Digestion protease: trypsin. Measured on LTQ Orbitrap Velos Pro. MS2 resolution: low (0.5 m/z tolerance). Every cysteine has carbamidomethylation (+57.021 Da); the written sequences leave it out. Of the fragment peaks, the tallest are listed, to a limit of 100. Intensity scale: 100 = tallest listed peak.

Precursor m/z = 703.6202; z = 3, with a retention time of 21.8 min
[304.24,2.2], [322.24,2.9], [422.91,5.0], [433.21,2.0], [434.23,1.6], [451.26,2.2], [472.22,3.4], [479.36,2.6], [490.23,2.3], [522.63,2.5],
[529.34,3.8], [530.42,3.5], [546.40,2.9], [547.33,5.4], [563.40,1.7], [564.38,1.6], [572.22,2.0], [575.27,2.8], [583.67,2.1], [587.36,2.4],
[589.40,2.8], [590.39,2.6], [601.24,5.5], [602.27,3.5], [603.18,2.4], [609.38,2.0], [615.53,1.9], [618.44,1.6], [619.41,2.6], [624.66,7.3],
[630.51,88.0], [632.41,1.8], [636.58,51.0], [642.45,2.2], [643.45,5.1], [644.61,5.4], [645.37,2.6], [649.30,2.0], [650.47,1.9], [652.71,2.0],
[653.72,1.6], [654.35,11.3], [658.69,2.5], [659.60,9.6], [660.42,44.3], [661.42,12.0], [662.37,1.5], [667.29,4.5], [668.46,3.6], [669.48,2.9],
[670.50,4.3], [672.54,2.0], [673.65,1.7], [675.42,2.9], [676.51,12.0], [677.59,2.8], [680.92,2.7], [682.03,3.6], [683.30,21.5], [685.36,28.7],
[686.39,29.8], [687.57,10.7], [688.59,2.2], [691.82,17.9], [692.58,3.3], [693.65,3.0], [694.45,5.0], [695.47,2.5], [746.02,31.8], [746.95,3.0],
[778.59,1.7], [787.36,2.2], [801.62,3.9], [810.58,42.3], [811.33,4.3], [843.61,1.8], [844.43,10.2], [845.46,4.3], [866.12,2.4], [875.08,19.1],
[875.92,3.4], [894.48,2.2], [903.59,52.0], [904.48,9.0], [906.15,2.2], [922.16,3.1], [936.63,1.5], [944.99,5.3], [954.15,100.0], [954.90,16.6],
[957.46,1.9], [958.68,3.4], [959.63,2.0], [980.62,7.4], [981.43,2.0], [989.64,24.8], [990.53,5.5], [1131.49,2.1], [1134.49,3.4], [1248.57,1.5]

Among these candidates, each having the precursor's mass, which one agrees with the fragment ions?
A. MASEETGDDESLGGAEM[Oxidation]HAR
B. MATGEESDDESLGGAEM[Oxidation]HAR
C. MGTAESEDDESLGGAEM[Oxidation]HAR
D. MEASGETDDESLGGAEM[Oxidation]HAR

B, sequence MATGEESDDESLGGAEM[Oxidation]HAR.

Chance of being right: 99%
Annotated peaks: b3 (304.24), b5-H2O (472.22), b5 (490.23), y11^2 (587.36), b6-H2O (601.24), y18^3 (636.58), y19^3 (660.42), y14^2 (746.02), y7 (787.36), y15^2 (810.58), y8 (844.43), y8 M+1 (845.46), y16^2 (875.08), y17^2 (903.59), y18^2 (954.15), y19^2 (989.64)